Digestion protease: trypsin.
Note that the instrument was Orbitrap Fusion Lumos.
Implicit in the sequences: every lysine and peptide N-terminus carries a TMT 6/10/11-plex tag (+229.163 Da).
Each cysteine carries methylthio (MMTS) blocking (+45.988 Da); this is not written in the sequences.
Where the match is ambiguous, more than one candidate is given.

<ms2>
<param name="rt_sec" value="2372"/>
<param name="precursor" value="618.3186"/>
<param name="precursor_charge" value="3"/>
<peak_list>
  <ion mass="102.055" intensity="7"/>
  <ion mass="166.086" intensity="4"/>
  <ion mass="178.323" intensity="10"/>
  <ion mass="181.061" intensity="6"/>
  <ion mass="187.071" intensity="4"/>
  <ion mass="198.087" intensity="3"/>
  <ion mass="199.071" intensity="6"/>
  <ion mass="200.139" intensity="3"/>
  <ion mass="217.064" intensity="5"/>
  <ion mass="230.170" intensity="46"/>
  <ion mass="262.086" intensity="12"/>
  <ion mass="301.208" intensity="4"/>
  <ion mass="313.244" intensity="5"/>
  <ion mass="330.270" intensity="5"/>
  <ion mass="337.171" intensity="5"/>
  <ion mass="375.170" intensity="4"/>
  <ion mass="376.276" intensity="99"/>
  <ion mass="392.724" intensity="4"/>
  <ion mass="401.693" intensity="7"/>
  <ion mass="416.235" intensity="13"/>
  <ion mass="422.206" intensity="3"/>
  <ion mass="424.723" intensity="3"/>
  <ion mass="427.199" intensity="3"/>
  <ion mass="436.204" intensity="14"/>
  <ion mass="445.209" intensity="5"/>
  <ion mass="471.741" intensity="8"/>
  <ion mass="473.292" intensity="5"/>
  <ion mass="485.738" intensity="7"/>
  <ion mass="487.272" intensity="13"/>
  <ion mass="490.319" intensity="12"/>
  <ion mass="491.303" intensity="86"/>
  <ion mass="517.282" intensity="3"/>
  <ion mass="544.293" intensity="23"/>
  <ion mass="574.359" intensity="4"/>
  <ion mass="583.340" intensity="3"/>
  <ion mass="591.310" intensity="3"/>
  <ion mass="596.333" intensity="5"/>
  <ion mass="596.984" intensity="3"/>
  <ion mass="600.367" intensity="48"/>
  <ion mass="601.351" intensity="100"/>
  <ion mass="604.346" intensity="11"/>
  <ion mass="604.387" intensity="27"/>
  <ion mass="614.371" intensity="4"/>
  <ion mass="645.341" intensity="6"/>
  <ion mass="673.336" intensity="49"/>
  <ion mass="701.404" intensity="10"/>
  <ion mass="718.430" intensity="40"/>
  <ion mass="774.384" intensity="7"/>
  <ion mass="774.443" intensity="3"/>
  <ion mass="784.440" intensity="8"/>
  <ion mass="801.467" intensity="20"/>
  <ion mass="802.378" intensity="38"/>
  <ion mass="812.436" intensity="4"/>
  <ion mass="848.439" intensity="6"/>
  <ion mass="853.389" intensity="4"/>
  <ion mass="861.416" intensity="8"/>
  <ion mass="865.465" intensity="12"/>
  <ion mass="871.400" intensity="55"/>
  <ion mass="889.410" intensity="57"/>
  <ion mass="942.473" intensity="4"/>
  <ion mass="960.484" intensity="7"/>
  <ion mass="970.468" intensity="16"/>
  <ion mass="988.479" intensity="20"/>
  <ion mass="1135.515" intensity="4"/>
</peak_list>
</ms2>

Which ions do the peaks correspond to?
E immonium	102.055
internal N[Deamidated]A	187.071
intact tag	230.170
internal M[Oxidation]N	262.086
b1	301.208
internal M[Oxidation]NL	375.170
y1	376.276
b2	416.235
y5-NH3^2	424.723
y2-H2O	473.292
b3	487.272
y2	491.303
y7-H2O^2	517.282
b4	544.293
p-CH4SO^3	596.984
y3	604.387
a5	645.341
b5	673.336
y4-NH3	701.404
y4	718.430
a6	774.384
y5-CH4SO	801.467
b6	802.378
y5-NH3	848.439
a7	861.416
y5	865.465
b7-H2O	871.400
b7	889.410
a8	960.484
b8-H2O	970.468
b8	988.479
b9	1135.515

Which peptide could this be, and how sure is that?
AN[Deamidated]AGEESVM[Oxidation]NLDK [99%]

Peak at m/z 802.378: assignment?
The annotation at m/z 802.378 is b6, which stands for the first 6 residues (ANAGEE), charge 1+.